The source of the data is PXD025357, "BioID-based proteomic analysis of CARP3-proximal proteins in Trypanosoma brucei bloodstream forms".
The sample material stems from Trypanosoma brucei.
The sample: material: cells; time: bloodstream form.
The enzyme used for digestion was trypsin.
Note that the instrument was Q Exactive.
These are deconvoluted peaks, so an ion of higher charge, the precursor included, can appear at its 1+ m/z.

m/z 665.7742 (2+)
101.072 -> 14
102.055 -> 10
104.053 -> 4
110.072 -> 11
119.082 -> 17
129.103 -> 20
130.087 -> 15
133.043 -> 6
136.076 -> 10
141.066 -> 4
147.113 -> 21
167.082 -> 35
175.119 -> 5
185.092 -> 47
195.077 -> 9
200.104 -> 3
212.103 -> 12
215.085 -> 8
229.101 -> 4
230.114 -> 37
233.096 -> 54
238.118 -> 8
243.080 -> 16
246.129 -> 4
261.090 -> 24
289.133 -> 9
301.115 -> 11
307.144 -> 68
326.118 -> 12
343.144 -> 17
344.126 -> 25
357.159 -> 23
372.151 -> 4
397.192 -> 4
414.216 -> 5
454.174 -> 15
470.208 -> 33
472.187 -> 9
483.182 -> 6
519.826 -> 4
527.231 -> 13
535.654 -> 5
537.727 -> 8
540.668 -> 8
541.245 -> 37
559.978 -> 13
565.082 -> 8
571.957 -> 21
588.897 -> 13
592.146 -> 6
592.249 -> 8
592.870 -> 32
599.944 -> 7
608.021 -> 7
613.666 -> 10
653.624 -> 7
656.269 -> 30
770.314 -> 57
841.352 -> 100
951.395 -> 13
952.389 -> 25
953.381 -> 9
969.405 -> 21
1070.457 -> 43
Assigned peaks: 147.113 -> y1 +K, 307.144 -> y2 +C[Carbamidomethyl], 470.208 -> y3 +Y, 541.245 -> y4 +A, 656.269 -> y5 +D, 770.314 -> y6 +N, 841.352 -> y7 +A, 969.405 -> y8 +Q, 1070.457 -> y9 +T, 261.090 -> b2 +EM, 129.103 -> y1-H2O, 130.087 -> y1-NH3, 289.133 -> y2-H2O, 951.395 -> y8-H2O, 952.389 -> y8-NH3, 592.249 -> y10-H2O(2+), 243.080 -> b2-H2O, 344.126 -> b3-H2O, 472.187 -> b4-H2O, 102.055 -> a1, 233.096 -> a2, 200.104 -> internal QA, 212.103 -> internal TQ-H2O, 230.114 -> internal TQ, 301.115 -> internal AND, 372.151 -> internal ANDA, 101.072 -> imm Q, 104.053 -> imm M, 133.043 -> imm C(cam), 136.076 -> imm Y
Proposed peptide: EMTQANDAYC[Carbamidomethyl]K, probability 0.99
PTMs: carbamidomethylation on C10; Molecular formula: C53H83N15O21S2; Calculated mass: 1329.5329 Da; Explained intensity: 65%; Bond coverage: 9 of 10; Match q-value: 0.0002; Precursor neutral mass: 1329.534 Da